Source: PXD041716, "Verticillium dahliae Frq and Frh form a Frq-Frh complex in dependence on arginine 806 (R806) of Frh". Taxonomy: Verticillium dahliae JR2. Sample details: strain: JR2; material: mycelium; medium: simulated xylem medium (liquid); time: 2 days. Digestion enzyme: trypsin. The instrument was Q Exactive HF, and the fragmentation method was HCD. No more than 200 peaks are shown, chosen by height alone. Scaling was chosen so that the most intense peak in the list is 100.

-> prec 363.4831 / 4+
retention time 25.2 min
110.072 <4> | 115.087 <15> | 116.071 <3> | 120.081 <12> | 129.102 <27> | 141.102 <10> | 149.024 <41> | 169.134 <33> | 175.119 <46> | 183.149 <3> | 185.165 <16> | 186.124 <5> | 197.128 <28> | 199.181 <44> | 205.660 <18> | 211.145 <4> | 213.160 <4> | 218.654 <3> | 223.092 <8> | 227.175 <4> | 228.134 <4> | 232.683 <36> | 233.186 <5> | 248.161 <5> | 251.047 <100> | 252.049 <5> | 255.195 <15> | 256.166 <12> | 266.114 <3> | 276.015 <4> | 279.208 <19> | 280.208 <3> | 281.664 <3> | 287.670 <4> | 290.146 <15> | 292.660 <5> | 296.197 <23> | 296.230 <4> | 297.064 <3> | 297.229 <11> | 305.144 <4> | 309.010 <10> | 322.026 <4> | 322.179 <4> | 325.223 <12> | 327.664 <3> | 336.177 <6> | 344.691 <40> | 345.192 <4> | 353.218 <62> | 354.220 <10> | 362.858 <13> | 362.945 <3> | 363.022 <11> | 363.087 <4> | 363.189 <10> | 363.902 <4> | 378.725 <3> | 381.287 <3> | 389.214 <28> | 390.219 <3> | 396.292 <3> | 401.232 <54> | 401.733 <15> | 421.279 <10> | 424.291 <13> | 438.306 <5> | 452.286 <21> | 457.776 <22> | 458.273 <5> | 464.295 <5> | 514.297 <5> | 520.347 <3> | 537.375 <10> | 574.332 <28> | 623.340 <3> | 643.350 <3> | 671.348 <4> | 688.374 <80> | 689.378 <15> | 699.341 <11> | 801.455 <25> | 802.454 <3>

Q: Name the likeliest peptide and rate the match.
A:
1. IKPVVIINK[Carbamidomethyl]VDR: highly likely, 90%

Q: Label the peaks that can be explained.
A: y1 175.119, b4-NH3++ 211.145, y4++ 287.670, y2 290.146, int PVV 296.197, int KPV 325.223, y5-NH3++ 336.177, y5++ 344.691, y5++ isotope 345.192, y3 389.214, y3 isotope 390.219, y6++ 401.232, y6++ isotope 401.733, b4-NH3 421.279, int KPVV 424.291, b4 438.306, y7++ 457.776, y7++ isotope 458.273, b5-NH3 520.347, b5 537.375, y4 574.332, y5-NH3 671.348, y5 688.374, y5 isotope 689.378, y6 801.455, y6 isotope 802.454

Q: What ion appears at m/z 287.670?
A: The signal at m/z 287.670 is annotated y4++: the last 4 residues (KVDR), charge 2+.

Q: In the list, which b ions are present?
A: b4 and b5.

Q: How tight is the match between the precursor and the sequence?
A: Theory gives m/z 363.4831; the error is then +0.1 ppm.